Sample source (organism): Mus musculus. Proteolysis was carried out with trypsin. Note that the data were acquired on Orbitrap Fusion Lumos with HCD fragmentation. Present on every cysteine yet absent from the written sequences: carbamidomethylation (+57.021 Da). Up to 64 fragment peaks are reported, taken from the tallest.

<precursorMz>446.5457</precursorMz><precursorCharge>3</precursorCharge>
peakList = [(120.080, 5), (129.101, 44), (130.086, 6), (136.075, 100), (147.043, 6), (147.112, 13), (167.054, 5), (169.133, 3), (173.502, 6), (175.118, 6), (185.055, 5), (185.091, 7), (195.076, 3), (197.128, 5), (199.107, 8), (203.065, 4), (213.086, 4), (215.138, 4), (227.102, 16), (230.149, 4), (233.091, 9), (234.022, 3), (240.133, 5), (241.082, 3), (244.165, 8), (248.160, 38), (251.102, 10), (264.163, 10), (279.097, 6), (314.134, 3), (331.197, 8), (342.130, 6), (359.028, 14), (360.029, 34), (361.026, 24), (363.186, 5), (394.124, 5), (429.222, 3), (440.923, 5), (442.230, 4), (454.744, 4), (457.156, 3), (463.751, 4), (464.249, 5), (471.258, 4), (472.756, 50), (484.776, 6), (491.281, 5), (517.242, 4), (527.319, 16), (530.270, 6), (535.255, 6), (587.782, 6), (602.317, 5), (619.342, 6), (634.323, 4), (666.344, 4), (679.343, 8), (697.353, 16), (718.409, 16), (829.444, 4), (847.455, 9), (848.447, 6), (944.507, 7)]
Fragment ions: 129.101 [y1-H2O], 130.086 [y1-NH3], 136.075 [imm. Y], 147.112 [y1], 185.091 [DP-CO internal], 199.107 [PE-CO internal], 213.086 [DP internal], 227.102 [PE internal], 230.149 [y2-H2O], 248.160 [y2], 251.102 [a2], 279.097 [b2], 342.130 [DPE internal], 363.186 [y3], 394.124 [b3], 457.156 [DDPE internal], 463.751 [y8-H2O(2+)], 464.249 [y8-NH3(2+)], 471.258 [VQKD internal], 472.756 [y8(2+)], 491.281 [y4], 530.270 [y9(2+)], 587.782 [y10(2+)], 602.317 [y5-NH3], 619.342 [y5], 697.353 [PEVQKD internal], 718.409 [y6], 829.444 [y7-H2O], 847.455 [y7], 944.507 [y8]
Best match: YDDPEVQKDTK
Confidence in the match: 99%
Not ruled out: none found
Modifications: none; Formula: C57H88N14O23; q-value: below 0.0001; Protein match: Stress-70 protein, mitochondrial (Hspa9, P38647); Position in protein: 128-138; Organism: Mus musculus; Precursor neutral mass: 1336.615 Da; Stretches of unproven order: none